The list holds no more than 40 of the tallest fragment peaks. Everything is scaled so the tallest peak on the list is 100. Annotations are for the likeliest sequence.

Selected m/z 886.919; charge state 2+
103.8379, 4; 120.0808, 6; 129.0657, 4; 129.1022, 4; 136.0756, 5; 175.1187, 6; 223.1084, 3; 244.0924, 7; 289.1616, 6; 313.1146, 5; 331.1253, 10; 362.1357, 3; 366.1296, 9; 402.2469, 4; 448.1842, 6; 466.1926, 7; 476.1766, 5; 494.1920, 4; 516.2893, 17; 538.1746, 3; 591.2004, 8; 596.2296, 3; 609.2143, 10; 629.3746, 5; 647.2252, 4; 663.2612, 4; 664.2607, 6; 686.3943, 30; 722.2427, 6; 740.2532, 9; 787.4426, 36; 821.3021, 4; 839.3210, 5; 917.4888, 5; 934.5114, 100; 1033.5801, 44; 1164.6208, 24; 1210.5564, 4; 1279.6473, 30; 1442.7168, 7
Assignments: 120.0808: F immonium, 129.0657: b2, 136.0756: Y immonium, 175.1187: y1, 244.0924: b3, 289.1616: y2, 313.1146: b4-H2O, 331.1253: b4, 366.1296: internal DSY, 402.2469: y3, 466.1926: a5, 476.1766: b5-H2O, 494.1920: b5, 516.2893: y4, 591.2004: b6-H2O, 609.2143: b6, 629.3746: y5, 686.3943: y6, 722.2427: b7-H2O, 740.2532: b7, 787.4426: y7, 839.3210: b8, 917.4888: y8-NH3, 934.5114: y8, 1033.5801: y9, 1164.6208: y10, 1279.6473: y11, 1442.7168: y12
Likeliest peptide: AGDSYDMVFTGININR [99%]
PTMs: none
Intensity explained: 90%
Protein: TonB-dependent receptor (Celly_1047, F0RES1)
Protein positions: 436-451
Protein's organism: Cellulophaga lytica
Measured neutral mass: 1771.823 Da

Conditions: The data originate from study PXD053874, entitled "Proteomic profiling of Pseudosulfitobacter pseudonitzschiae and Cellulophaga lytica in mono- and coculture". Organisms in this study: Cellulophaga lytica and Pseudosulfitobacter pseudonitzschiae. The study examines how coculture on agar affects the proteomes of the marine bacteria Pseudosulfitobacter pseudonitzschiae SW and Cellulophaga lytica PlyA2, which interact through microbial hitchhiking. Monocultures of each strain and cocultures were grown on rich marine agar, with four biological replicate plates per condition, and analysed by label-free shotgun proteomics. Digestion: trypsin. Fragmentation by HCD; spectra measured on Orbitrap Exploris 480.